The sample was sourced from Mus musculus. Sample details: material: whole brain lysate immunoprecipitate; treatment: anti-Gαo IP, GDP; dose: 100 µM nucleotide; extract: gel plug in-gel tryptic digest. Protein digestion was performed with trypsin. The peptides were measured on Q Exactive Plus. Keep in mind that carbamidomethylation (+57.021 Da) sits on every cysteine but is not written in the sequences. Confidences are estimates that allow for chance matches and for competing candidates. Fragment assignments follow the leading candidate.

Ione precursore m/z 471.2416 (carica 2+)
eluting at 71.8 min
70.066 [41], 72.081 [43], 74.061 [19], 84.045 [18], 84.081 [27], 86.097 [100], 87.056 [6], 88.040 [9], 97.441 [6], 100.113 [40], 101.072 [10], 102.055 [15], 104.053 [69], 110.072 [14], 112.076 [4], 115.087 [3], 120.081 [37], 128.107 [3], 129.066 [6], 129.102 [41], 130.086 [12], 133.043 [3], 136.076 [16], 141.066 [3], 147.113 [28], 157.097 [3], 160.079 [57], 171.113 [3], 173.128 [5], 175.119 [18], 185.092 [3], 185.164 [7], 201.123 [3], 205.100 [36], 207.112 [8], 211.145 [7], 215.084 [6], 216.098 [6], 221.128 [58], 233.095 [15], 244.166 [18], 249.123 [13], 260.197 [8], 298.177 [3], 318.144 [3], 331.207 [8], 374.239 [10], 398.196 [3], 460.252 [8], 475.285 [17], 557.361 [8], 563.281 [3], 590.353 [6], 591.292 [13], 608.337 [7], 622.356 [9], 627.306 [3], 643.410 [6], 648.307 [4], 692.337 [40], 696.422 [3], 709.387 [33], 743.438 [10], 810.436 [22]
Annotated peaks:
mz,ion
147.113,y1 +K
260.197,y2 +L
374.239,y3 +N
475.285,y4 +T
622.356,y5 +F
709.387,y6 +S
810.436,y7 +T
233.095,b2 +MT
129.102,y1-H2O
130.086,y1-NH3
215.084,b2-H2O
205.100,a2
74.061,imm. T
84.081,imm. K-NH3
86.097,imm. L/I
87.056,imm. N
104.053,imm. M
120.081,imm. F
Rank 1: MTSFTNLK
Confidence: near certain
Mods: none
Molecular formula: C41H68N10O13S
Precursor error: -0.2 ppm
Intensity explained: 46%
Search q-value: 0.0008
Source protein: Ras-related protein Rab-33A (Rab33a, P97950)
Observed mass: 940.469 Da